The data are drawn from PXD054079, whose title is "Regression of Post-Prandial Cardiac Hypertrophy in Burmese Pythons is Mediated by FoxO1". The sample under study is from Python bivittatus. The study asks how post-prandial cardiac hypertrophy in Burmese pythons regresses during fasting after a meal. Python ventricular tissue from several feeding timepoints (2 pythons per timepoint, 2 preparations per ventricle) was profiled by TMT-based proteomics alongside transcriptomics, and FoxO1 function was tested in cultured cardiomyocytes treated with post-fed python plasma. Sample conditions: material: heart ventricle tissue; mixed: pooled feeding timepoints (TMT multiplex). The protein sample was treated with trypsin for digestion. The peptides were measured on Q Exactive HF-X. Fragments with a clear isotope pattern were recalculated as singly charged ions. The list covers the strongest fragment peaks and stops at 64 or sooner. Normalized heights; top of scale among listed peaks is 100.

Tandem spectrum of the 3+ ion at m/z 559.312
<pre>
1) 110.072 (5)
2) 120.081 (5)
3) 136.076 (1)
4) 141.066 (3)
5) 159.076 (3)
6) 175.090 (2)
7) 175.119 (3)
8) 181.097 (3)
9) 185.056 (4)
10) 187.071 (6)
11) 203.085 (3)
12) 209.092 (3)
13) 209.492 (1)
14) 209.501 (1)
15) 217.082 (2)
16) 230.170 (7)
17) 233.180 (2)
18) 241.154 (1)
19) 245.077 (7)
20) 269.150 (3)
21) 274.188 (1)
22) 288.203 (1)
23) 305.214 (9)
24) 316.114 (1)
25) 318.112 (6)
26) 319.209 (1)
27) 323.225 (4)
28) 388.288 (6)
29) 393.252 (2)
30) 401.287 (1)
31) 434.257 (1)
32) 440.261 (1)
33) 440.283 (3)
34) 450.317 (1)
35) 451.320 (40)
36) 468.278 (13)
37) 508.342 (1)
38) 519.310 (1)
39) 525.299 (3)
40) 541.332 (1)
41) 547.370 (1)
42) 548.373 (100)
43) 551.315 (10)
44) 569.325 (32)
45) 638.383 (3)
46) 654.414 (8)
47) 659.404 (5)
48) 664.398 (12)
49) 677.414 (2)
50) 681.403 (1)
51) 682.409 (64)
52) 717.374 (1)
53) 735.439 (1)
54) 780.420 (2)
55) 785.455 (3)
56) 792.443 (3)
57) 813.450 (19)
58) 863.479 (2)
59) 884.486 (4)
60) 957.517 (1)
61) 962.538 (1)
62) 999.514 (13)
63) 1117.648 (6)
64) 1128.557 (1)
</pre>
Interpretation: [TMTpro]-YTLMADEPK[TMTpro]
Estimated confidence: confident
Mods: a TMTpro tag on the N-terminus and a TMTpro tag on K9; Chemical formula: C63[13C]14H124N12[15N]4O22S; Bonds covered: 8 of 8; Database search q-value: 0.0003; Protein: Titin (TTN, A0A9F5I8Y1); Precursor neutral mass: 1674.914 Da
Fragment assignments:
* 136.076 = Imm-Y
* 159.076 = internal AD-CO
* 175.090 = internal MA-CO
* 187.071 = internal AD
* 203.085 = internal MA
* 217.082 = internal DE-CO
* 245.077 = internal DE
* 305.214 = intact tag
* 316.114 = internal ADE
* 318.112 = internal MAD
* 440.283 = a1
* 451.320 = y1
* 468.278 = b1
* 541.332 = a2
* 548.373 = y2
* 551.315 = b2-H2O
* 569.325 = b2
* 654.414 = a3
* 659.404 = y3-H2O
* 664.398 = b3-H2O
* 677.414 = y3
* 682.409 = b3
* 785.455 = a4
* 792.443 = y4
* 813.450 = b4
* 863.479 = y5
* 884.486 = b5
* 999.514 = b6
* 1128.557 = b7